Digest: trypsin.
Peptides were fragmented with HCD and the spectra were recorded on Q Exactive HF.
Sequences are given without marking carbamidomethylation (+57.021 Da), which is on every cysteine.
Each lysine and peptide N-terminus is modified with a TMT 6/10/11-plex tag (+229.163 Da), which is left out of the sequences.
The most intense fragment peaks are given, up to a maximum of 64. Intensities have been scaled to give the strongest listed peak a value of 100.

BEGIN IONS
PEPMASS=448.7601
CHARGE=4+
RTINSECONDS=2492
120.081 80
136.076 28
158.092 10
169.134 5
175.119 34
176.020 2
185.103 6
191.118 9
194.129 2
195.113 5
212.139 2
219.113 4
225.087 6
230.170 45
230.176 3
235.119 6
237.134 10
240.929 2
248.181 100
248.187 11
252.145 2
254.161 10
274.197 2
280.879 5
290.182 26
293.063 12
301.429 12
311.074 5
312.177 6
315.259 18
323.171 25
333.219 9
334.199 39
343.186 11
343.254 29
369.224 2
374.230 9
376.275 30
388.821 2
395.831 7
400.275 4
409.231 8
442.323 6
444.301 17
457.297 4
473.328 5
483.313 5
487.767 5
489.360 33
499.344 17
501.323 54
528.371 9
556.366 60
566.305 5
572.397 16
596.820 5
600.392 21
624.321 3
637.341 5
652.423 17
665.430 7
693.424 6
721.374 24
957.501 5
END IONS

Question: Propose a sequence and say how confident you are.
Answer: LTGVFAPRPSAGPHR (99%)

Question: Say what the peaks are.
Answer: 120.081 -> imm F | 158.092 -> y1-NH3 | 175.119 -> y1 | 230.170 -> cleaved tag | 312.177 -> y2 | 315.259 -> a1 | 343.254 -> b1 | 409.231 -> y3 | 444.301 -> b2 | 473.328 -> a3 | 483.313 -> b3-H2O | 487.767 -> y9²⁺ | 501.323 -> b3 | 566.305 -> internal PRPSAG | 572.397 -> a4 | 596.820 -> y11²⁺ | 600.392 -> b4 | 624.321 -> y6 | 721.374 -> y7 | 957.501 -> y9-NH3